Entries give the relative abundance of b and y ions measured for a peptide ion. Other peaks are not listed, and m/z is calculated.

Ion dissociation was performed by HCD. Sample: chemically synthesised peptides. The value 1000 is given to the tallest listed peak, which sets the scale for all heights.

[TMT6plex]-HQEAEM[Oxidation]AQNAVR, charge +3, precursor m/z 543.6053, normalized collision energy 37
[175.119, 330] [y(1)],
[184.118, 50] [b(1)++],
[248.147, 460] [b(2)++],
[274.187, 100] [y(2)],
[294.167, 10] [y(5)++],
[312.669, 1000] [b(3)++],
[345.224, 160] [y(3)],
[348.187, 730] [b(4)++],
[367.229, 760] [b(1)],
[403.203, 20] [y(7)++],
[412.709, 550] [b(5)++],
[459.267, 500] [y(4)],
[486.226, 270] [b(6)++],
[495.288, 340] [b(2)],
[521.745, 40] [b(7)++],
[585.774, 10] [b(8)++],
[587.326, 480] [y(5)],
[624.330, 420] [b(3)],
[658.363, 770] [y(6)],
[695.367, 300] [b(4)],
[805.398, 140] [y(7)],
[824.410, 300] [b(5)],
[934.441, 80] [y(8)],
[971.445, 40] [b(6)],
[1005.478, 30] [y(9)],
[1042.483, 20] [b(7)]

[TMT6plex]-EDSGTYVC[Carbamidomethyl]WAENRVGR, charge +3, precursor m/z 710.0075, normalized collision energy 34
[175.119, 500] [y(1)],
[301.180, 1000] [y(5)++],
[331.209, 250] [y(3)],
[359.213, 250] [b(1)],
[474.240, 750] [b(2)],
[719.341, 1000] [b(5)],
[827.891, 750] [y(14)++],
[882.404, 750] [b(6)],
[977.452, 250] [b(15)++],
[981.473, 500] [b(7)]

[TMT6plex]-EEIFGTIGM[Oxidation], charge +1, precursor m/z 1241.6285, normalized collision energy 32
[166.053, 10] [y(1)],
[223.075, 40] [y(2)],
[336.159, 20] [y(3)],
[359.213, 170] [b(1)],
[488.255, 800] [b(2)],
[601.339, 850] [b(3)],
[641.296, 20] [y(6)],
[748.408, 690] [b(4)],
[805.429, 500] [b(5)],
[906.477, 1000] [b(6)],
[1019.561, 480] [b(7)],
[1076.583, 340] [b(8)]

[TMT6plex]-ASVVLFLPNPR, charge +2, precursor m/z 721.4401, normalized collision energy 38
[175.119, 160] [y(1)],
[272.172, 490] [y(2)],
[301.207, 600] [b(1)],
[386.215, 20] [y(3)],
[388.239, 600] [b(2)],
[478.290, 10] [y(8)++],
[483.267, 420] [y(4)],
[487.308, 650] [b(3)],
[586.376, 780] [b(4)],
[596.352, 170] [y(5)],
[699.460, 1000] [b(5)],
[743.420, 280] [y(6)],
[846.529, 740] [b(6)],
[856.504, 290] [y(7)],
[955.572, 320] [y(8)],
[959.613, 390] [b(7)],
[1054.641, 130] [y(9)],
[1141.673, 290] [y(10)],
[1170.708, 30] [b(9)]

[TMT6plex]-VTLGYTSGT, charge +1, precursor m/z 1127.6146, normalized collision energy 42
[177.087, 10] [y(2)],
[329.239, 1000] [b(1)],
[430.286, 980] [b(2)],
[543.370, 330] [b(3)],
[600.392, 560] [b(4)],
[763.455, 90] [b(5)],
[864.503, 20] [b(6)]

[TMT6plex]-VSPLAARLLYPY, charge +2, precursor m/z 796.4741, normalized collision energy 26
[279.134, 770] [y(2)],
[329.239, 580] [b(1)],
[416.271, 440] [b(2)],
[442.197, 160] [y(3)],
[462.795, 70] [b(7)++],
[519.337, 60] [b(8)++],
[575.879, 190] [b(9)++],
[626.407, 40] [b(4)],
[657.411, 1000] [b(10)++],
[705.937, 170] [b(11)++],
[768.482, 30] [b(6)],
[895.504, 40] [y(7)],
[966.541, 30] [y(8)],
[1150.751, 50] [b(9)],
[1176.678, 190] [y(10)],
[1263.710, 290] [y(11)],
[1313.814, 160] [b(10)]

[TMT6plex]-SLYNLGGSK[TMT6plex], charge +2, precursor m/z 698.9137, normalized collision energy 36
[317.202, 630] [b(1)],
[376.276, 260] [y(1)],
[430.286, 590] [b(2)],
[463.308, 170] [y(2)],
[520.329, 280] [y(3)],
[577.351, 1000] [y(4)],
[593.350, 460] [b(3)],
[707.393, 750] [b(4)],
[804.478, 570] [y(6)],
[820.477, 380] [b(5)],
[877.498, 210] [b(6)],
[934.520, 110] [b(7)],
[967.541, 480] [y(7)],
[1021.552, 110] [b(8)],
[1080.625, 250] [y(8)]

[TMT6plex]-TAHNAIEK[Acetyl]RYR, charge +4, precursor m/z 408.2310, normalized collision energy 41
[175.119, 320] [y(1)],
[270.161, 200] [b(3)++],
[327.182, 170] [b(4)++],
[331.218, 640] [b(1)],
[332.698, 180] [y(4)++],
[338.182, 150] [y(2)],
[362.701, 70] [b(5)++],
[402.255, 1000] [b(2)],
[453.761, 60] [y(6)++],
[489.280, 110] [y(7)++],
[539.314, 100] [b(3)],
[546.301, 40] [y(8)++]

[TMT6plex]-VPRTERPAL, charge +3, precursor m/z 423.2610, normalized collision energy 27
[132.102, 681] [y(1)],
[203.139, 43] [y(2)],
[291.700, 1000] [b(3)++],
[300.192, 340] [y(3)],
[329.239, 894] [b(1)],
[342.224, 106] [b(4)++],
[343.695, 106] [y(6)++],
[406.745, 468] [b(5)++],
[456.293, 234] [y(4)],
[470.272, 277] [y(8)++],
[484.796, 277] [b(6)++],
[585.336, 170] [y(5)],
[686.383, 319] [y(6)]

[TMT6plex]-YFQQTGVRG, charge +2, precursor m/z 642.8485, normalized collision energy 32
[232.140, 43] [y(2)],
[388.230, 87] [y(4)],
[393.234, 522] [b(1)],
[489.278, 130] [y(5)],
[540.302, 304] [b(2)],
[605.333, 522] [b(8)++],
[617.337, 174] [y(6)],
[668.361, 522] [b(3)],
[745.395, 348] [y(7)],
[796.419, 478] [b(4)],
[892.464, 1000] [y(8)],
[897.467, 348] [b(5)],
[954.488, 565] [b(6)],
[1053.557, 348] [b(7)]

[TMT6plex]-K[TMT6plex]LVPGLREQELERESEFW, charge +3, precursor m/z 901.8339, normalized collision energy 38
[205.097, 390] [y(1)],
[294.218, 190] [b(1)++],
[350.760, 680] [b(2)++],
[352.166, 310] [y(2)],
[400.294, 1000] [b(3)++],
[477.331, 130] [b(5)++],
[533.873, 120] [b(6)++],
[587.428, 580] [b(1)],
[611.924, 220] [b(7)++],
[676.445, 110] [b(8)++],
[700.512, 320] [b(2)],
[740.474, 120] [b(9)++],
[799.581, 430] [b(3)],
[804.995, 230] [b(10)++],
[853.384, 320] [y(6)],
[861.538, 90] [b(11)++],
[926.059, 330] [b(12)++],
[952.961, 130] [y(15)++],
[982.427, 80] [y(7)],
[1002.495, 100] [y(16)++],
[1095.510, 140] [y(8)],
[1352.612, 130] [y(10)]

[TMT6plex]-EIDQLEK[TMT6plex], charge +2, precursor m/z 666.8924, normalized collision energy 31
[359.213, 450] [b(1)],
[376.276, 360] [y(1)],
[472.297, 210] [b(2)],
[505.318, 210] [y(2)],
[587.324, 1000] [b(3)],
[618.402, 140] [y(3)],
[715.382, 190] [b(4)],
[746.461, 760] [y(4)],
[828.466, 150] [b(5)],
[861.488, 320] [y(5)],
[957.509, 280] [b(6)],
[974.572, 330] [y(6)]